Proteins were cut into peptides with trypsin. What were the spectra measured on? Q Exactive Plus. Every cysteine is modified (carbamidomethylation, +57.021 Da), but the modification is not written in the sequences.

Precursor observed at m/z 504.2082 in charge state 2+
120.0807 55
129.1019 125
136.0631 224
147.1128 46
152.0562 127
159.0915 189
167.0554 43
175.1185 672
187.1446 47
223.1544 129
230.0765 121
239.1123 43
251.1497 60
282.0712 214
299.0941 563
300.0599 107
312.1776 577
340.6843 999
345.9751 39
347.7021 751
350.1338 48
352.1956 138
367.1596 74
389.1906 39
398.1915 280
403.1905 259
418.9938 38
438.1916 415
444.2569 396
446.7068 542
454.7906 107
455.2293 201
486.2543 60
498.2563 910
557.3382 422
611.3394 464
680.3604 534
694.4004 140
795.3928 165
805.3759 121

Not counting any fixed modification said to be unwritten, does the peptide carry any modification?
Yes. Modification(s): phosphorylation on S3.

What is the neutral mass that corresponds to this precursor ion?
The value is 1006.402 Da, the product of (m/z − 1.00728) and 2.

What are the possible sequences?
{"NDS(ph)LWHR": "99%"}

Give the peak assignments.
* 159.0915 = immonium W
* 175.1185 = y(1)
* 230.0765 = b(2)
* 299.0941 = b(3)-98
* 312.1776 = y(2)
* 340.6843 = y(5)-98^2+
* 498.2563 = y(3)
* 611.3394 = y(4)
* 680.3604 = y(5)-98
* 795.3928 = y(6)-98

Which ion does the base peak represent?
Identity of m/z 340.6843: y(5)-98^2+ - the last 5 residues (SLWHR), charge 2+ after loss of phosphoric acid.

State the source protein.
Mitochondrial fission factor (MFF, Q9GZY8), residues 170 to 176.